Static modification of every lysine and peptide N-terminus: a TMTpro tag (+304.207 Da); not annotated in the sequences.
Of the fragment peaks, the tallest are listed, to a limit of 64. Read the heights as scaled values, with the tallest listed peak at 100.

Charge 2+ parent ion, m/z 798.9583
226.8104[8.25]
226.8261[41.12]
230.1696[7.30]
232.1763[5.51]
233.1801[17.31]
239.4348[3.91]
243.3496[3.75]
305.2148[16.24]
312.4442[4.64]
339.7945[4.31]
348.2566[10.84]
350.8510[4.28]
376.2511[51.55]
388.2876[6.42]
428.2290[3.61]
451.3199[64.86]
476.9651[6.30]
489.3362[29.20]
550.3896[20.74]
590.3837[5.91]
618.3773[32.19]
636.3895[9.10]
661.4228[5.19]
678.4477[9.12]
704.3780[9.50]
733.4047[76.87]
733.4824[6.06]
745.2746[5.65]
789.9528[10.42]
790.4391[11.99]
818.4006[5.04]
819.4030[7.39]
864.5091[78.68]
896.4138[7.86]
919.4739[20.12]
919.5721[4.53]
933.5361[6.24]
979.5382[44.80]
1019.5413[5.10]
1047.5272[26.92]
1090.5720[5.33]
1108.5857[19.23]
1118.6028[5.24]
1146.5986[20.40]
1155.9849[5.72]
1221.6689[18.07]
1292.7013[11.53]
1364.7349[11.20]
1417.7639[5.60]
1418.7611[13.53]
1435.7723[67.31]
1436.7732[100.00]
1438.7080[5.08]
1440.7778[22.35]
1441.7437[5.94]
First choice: ALEN(+0.98)GEQVK (99%)
Modified residues: deamidation on N4
Formula: C57[13C]14H119N13[15N]4O23
Calculated monoisotopic mass: 1595.9016 Da
Precursor mass error: +0.3 ppm
Explained intensity: 56%
Backbone bonds with an ion: 7 of 8
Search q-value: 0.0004
Stretches of unproven order: G5-E6
Peak assignments: 305.2148 = tag ion, 348.2566 = a1, 376.2511 = b1, 451.3199 = y1, 489.3362 = b2, 550.3896 = y2, 590.3837 = a3, 618.3773 = b3, 661.4228 = y3-NH3, 678.4477 = y3, 733.4047 = b4, 789.9528 = p-H2O²⁺, 864.5091 = y5, 919.4739 = b6, 979.5382 = y6, 1047.5272 = b7, 1090.5720 = y7-H2O, 1108.5857 = y7, 1118.6028 = a8, 1146.5986 = b8, 1221.6689 = y8

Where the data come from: Proteolysis was carried out with trypsin. The peptides were measured on Orbitrap Fusion Lumos.